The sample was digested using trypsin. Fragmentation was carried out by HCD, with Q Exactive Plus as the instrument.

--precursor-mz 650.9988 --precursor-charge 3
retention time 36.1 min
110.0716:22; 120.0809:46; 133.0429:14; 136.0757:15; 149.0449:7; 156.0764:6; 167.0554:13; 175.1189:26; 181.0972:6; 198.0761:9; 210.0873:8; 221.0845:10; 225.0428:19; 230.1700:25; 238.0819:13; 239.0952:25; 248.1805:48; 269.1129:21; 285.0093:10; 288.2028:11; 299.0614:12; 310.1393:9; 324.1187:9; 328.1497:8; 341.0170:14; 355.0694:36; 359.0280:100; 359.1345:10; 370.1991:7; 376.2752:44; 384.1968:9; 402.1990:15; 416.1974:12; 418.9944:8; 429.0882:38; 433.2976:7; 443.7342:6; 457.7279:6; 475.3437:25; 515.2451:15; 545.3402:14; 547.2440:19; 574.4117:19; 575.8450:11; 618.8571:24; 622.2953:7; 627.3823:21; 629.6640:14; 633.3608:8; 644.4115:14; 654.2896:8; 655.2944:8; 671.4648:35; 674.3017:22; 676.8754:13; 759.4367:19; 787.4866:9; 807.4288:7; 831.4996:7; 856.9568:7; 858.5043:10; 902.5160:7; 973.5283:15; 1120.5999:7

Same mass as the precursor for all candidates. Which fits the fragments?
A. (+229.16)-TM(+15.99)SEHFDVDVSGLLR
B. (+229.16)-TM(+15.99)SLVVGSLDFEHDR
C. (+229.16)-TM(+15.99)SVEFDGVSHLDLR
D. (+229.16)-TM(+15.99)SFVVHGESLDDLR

(A)
Count the b and y ions that match: 11 for A, 1 for B, 2 for C and 2 for D.

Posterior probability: 99%
Peak annotations: 120.08 [imm(F)], 175.12 [y1], 230.17 [whole tag], 110.07 [imm(H)], 627.38 [y6-NH3], 759.44 [y7], 547.24 [b7^2+], 973.53 [y9], 629.66 [p-CH4SO^3+], 545.34 [y5], 644.41 [y6], 416.20 [b5^2+], 288.20 [y2], 858.50 [y8], 654.29 [b9^2+], 1120.60 [y10]